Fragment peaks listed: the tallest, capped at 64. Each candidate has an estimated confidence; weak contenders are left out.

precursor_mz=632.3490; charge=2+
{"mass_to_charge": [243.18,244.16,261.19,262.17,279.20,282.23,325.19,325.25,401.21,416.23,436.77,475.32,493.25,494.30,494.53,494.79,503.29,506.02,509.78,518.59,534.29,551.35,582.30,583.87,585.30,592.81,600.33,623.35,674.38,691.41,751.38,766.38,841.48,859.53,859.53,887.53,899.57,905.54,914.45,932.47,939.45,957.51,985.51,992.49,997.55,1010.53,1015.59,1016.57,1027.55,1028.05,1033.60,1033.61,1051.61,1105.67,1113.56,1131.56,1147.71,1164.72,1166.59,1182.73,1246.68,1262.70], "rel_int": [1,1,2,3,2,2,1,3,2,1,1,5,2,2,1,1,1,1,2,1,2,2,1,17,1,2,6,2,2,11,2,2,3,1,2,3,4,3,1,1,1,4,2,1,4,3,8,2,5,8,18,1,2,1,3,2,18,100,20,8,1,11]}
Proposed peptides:
1. R(+6.02)R(+6.02)PEAS(+79.97)PVQK(+4.03) (fair, 75%)
2. none of these (speculative, 25%)
Precursor neutral mass: 1262.683 Da
Explained peaks: y2-H2O = 261.19, y2-NH3 = 262.17, y2 = 279.20, b2 = 325.25, y4 = 475.32, b8++ = 493.25, b4 = 551.35, prec-H2O++ = 623.35, b6-H3PO4 = 691.41, y8-H3PO4 = 841.48, b8-H3PO4 = 887.53, y8 = 939.45, a8 = 957.51, b8 = 985.51, b9-H3PO4 = 1015.59, b9 = 1113.56

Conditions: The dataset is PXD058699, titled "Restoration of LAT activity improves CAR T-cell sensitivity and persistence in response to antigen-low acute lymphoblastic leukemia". Taxon: Homo sapiens. enzyme=trypsin. Instrument used: Q Exactive HF-X. Fragments with a clear isotope pattern were recalculated as singly charged ions.